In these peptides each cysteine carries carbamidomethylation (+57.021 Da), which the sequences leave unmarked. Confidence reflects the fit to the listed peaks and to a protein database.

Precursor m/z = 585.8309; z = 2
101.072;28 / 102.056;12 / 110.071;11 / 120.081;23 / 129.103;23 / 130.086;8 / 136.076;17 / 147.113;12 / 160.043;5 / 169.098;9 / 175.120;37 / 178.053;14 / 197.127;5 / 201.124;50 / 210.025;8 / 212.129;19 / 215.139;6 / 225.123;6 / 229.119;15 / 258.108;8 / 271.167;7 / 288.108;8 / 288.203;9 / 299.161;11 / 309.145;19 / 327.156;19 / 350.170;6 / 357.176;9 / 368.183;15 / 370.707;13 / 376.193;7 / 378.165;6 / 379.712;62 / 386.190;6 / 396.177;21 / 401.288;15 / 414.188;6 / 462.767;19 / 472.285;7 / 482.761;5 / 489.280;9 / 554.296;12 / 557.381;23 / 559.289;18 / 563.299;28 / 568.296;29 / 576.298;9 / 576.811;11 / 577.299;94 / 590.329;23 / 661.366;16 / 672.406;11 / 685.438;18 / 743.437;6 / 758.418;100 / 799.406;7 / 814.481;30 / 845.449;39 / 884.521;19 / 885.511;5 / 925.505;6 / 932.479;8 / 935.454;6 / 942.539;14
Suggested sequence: DLQEQGVLIR
Match confidence: confident
Not ruled out: none close
Mods: none
Theoretical neutral mass: 1169.6404 Da
Precursor mass error: +5.8 ppm
Share of listed intensity explained: 25%
Bonds covered: 7 of 9
From protein: Valine--tRNA ligase (valS, A0ABT6TDE8)
Observed mass: 1169.647 Da
Residues whose order the peaks leave open: D1-L2, G6-V7
Labelled peaks:
101.072;28 = Imm-Q / 102.056;12 = Imm-E / 110.071;11 = unknown / 120.081;23 = unknown / 129.103;23 = unknown / 130.086;8 = unknown / 136.076;17 = unknown / 147.113;12 = unknown / 160.043;5 = unknown / 169.098;9 = unknown / 175.120;37 = y1 / 178.053;14 = unknown / 197.127;5 = unknown / 201.124;50 = a2 / 210.025;8 = unknown / 212.129;19 = unknown / 215.139;6 = unknown / 225.123;6 = unknown / 229.119;15 = b2 / 258.108;8 = unknown / 271.167;7 = unknown / 288.108;8 = unknown / 288.203;9 = y2 / 299.161;11 = unknown / 309.145;19 = unknown / 327.156;19 = unknown / 350.170;6 = unknown / 357.176;9 = b3 / 368.183;15 = unknown / 370.707;13 = unknown / 376.193;7 = unknown / 378.165;6 = unknown / 379.712;62 = unknown / 386.190;6 = unknown / 396.177;21 = unknown / 401.288;15 = y3 / 414.188;6 = unknown / 462.767;19 = y8-H2O^2 / 472.285;7 = unknown / 482.761;5 = unknown / 489.280;9 = unknown / 554.296;12 = unknown / 557.381;23 = y5 / 559.289;18 = unknown / 563.299;28 = unknown / 568.296;29 = unknown / 576.298;9 = unknown / 576.811;11 = unknown / 577.299;94 = unknown / 590.329;23 = unknown / 661.366;16 = unknown / 672.406;11 = unknown / 685.438;18 = y6 / 743.437;6 = unknown / 758.418;100 = unknown / 799.406;7 = unknown / 814.481;30 = y7 / 845.449;39 = unknown / 884.521;19 = unknown / 885.511;5 = unknown / 925.505;6 = y8-NH3 / 932.479;8 = unknown / 935.454;6 = unknown / 942.539;14 = y8

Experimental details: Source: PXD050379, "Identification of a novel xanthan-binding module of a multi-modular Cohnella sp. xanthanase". Species sampled: Cohnella sp. Proteolysis was carried out with trypsin. The spectra come from Q Exactive HF, and fragmentation was by HCD.